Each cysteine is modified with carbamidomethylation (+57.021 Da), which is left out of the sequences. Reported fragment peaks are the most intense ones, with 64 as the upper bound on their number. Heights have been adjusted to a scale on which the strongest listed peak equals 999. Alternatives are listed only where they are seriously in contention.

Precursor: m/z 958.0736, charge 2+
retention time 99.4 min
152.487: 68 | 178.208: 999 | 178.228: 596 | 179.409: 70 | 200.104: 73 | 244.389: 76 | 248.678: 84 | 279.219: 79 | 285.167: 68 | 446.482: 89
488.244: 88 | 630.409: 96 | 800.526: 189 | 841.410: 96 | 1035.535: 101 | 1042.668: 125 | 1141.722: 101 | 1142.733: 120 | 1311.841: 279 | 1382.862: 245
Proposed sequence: GAAYGLAGLVK(gg)GLGILSLK
Confidence: highly likely
PTMs: a diglycine remnant of ubiquitin on K11 | Chemical formula: C88H151N23O24 | Monoisotopic mass: 1914.1302 Da | Precursor mass error: +1.3 ppm | Matched intensity: 34% | Bonds covered: 7 of 18 | Protein: Stalled ribosome sensor GCN1 (GCN1, Q92616) | Residues: 1396-1414 | Organism: Homo sapiens | Residues whose order the peaks leave open: G1-A3, Y4-L6, G8-L9, G12-L13, G14-K19
Annotated peaks:
152.487: 68 ? | 178.208: 999 ? | 178.228: 596 ? | 179.409: 70 ? | 200.104: 73 b3 | 244.389: 76 ? | 248.678: 84 ? | 279.219: 79 ? | 285.167: 68 ? | 446.482: 89 ?
488.244: 88 ? | 630.409: 96 y6 | 800.526: 189 y8 | 841.410: 96 ? | 1035.535: 101 ? | 1042.668: 125 y9 | 1141.722: 101 y10 | 1142.733: 120 y10 iso1 | 1311.841: 279 y12 | 1382.862: 245 y13

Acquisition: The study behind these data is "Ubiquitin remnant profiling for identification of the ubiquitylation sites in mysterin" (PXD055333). The sample originates from Homo sapiens. Sample details: strain: HEK293T; material: cells; genotype: mysterin RING finger mutant (H4014N) overexpression; extract: K-ε-GG ubiquitin remnant peptide enrichment. Digest: trypsin. Instrument and fragmentation method: Orbitrap Fusion Lumos, HCD.